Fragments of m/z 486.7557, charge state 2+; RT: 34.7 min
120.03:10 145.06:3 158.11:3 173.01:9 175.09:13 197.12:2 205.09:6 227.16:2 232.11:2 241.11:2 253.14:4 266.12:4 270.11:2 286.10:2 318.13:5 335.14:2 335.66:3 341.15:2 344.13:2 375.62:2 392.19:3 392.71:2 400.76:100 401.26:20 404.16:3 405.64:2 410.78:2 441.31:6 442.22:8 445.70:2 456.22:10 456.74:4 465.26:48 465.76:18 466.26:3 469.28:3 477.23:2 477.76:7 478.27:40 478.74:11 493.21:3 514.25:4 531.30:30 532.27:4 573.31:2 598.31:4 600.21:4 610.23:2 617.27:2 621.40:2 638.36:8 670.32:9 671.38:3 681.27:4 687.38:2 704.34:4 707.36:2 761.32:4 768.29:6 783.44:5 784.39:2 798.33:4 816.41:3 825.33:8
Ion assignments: y1 +R 175.09, y2 +C(+57.02) 335.14, y4 +PV 531.30, y4^2 266.12, y5 +R 687.38, y6^2 +I 400.76, b1 +(+43.01)-E 173.01, b2 +I 286.10, b3 +R 442.22, b5 +PV 638.36, b6 +C(+57.02) 798.33, y1-NH3 158.11, y2-NH3 318.13, y4-NH3 514.25, y5-NH3 670.32, y6-NH3 783.44, b5-NH3 621.40, a1 145.06, precursor-NH3^2 478.74, y4 M+1 532.27, y5-NH3 M+1 671.38, y6-NH3 M+1 784.39
Call: (+43.01)-EIRPVC(+57.02)R (85%)
Modified residues: carbamylation on the N-terminus and carbamidomethylation on C6 | Elemental formula: C39H69N15O12S | Calculated monoisotopic mass: 971.4971 Da | Error: -0.2 ppm | Intensity explained: 47% | Bond coverage: 5 of 6 | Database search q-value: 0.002 | Protein: Spliceosome RNA helicase DDX39B (DDX39B, Q13838) | Organism: Homo sapiens | Residues whose order the peaks leave open: P4-V5

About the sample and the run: The sample is from Homo sapiens. Cleaved with trypsin. The fragmentation method was HCD, and the measurements were made on Orbitrap Fusion Lumos. MS2 resolution: low (0.5 m/z tolerance).